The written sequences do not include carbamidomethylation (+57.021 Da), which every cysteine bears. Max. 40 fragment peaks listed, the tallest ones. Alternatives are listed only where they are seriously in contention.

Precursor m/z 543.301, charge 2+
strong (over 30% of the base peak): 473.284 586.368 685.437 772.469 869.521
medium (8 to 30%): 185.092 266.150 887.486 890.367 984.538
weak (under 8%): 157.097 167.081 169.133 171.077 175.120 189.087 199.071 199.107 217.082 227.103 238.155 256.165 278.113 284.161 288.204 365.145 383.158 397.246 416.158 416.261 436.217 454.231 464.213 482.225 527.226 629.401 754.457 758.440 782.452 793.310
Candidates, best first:
1. ESPSVLGQLR (0.99)
PTMs: none
Elemental formula: C46H80N14O16
Calculated mass: 1084.5877 Da
Matched intensity: 79%
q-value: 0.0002
Observed mass: 1084.587 Da
Interpreted peaks:
- 175.120: y_1 +R
- 288.204: y_2 +L
- 416.261: y_3 +Q
- 473.284: y_4 +G
- 586.368: y_5 +L
- 685.437: y_6 +V
- 772.469: y_7 +S
- 869.521: y_8 +P
- 217.082: b_2 +ES
- 754.457: y_7-18
- 199.071: b_2-18
- 383.158: b_4-18
- 482.225: b_5-18
- 189.087: a_2
- 157.097: int(SP-28)
- 167.081: int(SP-18)
- 185.092: int(SP)
- 266.150: int(PSV-18)
- 284.161: int(PSV)
- 397.246: int(PSVL)

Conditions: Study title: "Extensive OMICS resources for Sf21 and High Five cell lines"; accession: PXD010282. Organisms in this study: Spodoptera frugiperda and Trichoplusia ni. Proteins were proteolysed with trypsin. The peak lists were processed by MaxQuant, which moves fragments of known charge to their 1+ m/z.